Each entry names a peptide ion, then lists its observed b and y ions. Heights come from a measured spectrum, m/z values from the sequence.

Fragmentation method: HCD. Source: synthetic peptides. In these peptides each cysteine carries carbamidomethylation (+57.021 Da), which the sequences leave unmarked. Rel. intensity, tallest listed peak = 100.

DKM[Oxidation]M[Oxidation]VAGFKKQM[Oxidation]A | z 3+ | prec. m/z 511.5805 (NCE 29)
    237.09 ... 10 [y2]
    244.13 ... 30 [b2]
    319.14 ... 20 [b5++]
    354.66 ... 10 [b6++]
    384.71 ... 10 [y6++]
    413.22 ... 30 [y7++]
    448.74 ... 20 [y8++]
    493.24 ... 20 [y4]
    498.27 ... 10 [y9++]
    538.20 ... 20 [b4]
    571.79 ... 30 [y10++]
    621.34 ... 20 [y5]
    637.27 ... 20 [b5]
    645.31 ... 100 [y11++]
    825.43 ... 50 [y7]
    896.47 ... 20 [y8]

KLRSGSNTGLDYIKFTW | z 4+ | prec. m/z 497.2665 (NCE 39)
    205.10 ... 100 [y1]
    242.19 ... 31 [b2]
    306.14 ... 38 [y2]
    315.19 ... 12 [b6++]
    372.21 ... 29 [b7++]
    398.29 ... 5 [b3]
    422.74 ... 26 [b8++]
    429.23 ... 21 [y6++]
    451.25 ... 71 [b9++]
    453.21 ... 7 [y3]
    507.79 ... 21 [b10++]
    542.34 ... 2 [b5]
    565.30 ... 79 [b11++]
    581.31 ... 57 [y4]
    629.37 ... 7 [b6]
    646.83 ... 12 [b12++]
    694.39 ... 19 [y5]
    703.38 ... 2 [b13++]
    743.42 ... 26 [b7]
    844.46 ... 5 [b8]
    857.46 ... 7 [y6]
    901.48 ... 26 [b9]
    1014.57 ... 2 [b10]
    1129.60 ... 17 [b11]

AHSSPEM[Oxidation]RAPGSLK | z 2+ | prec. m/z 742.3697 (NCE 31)
    147.11 ... 7 [y1]
    209.10 ... 100 [b2]
    296.14 ... 26 [b3]
    383.17 ... 13 [b4]
    501.30 ... 13 [y5]
    594.81 ... 5 [y11++]
    609.26 ... 5 [b6]
    612.77 ... 11 [b12++]
    638.32 ... 20 [y12++]
    669.32 ... 20 [b13++]
    706.85 ... 15 [y13++]
    983.44 ... 11 [b9]
    1101.57 ... 28 [y10]
    1188.60 ... 18 [y11]
    1275.64 ... 41 [y12]